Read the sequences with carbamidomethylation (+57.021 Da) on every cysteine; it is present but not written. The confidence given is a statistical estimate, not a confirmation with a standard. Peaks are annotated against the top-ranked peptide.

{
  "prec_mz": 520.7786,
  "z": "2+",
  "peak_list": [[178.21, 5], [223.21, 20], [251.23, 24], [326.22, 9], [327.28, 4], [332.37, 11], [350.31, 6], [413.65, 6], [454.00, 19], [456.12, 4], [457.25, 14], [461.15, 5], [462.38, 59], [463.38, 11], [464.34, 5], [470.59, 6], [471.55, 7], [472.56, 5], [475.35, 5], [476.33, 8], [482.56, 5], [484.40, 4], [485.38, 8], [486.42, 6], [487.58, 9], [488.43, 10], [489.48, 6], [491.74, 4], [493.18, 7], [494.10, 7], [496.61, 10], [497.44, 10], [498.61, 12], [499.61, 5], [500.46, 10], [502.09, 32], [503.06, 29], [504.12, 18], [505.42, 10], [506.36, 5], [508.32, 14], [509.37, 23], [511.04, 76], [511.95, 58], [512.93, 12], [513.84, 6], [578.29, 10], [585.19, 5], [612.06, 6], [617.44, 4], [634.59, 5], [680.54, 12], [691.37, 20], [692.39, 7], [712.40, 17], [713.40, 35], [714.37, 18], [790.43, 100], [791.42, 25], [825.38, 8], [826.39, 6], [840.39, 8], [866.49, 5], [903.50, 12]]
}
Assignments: [(578.29, "y5"), (691.37, "y6 +I"), (790.43, "y7 +V"), (903.50, "y8 +I"), (251.23, "b2 +HI"), (350.31, "b3 +V"), (866.49, "b8"), (223.21, "a2"), (692.39, "y6 iso1"), (791.42, "y7 iso1")]
Peptide: HIVINSSDR
Confidence: firm
Mods: none
Elemental formula: C43H73N15O15
Explained intensity: 25%

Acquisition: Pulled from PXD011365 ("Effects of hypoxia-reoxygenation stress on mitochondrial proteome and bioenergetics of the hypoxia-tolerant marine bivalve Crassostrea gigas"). The sample is from Magallana gigas. Recorded for this sample: material: gill mitochondria; extract: phosphoprotein-enriched mitochondrial proteins. For digestion, trypsin was used. MS2 resolution: low (0.5 m/z tolerance).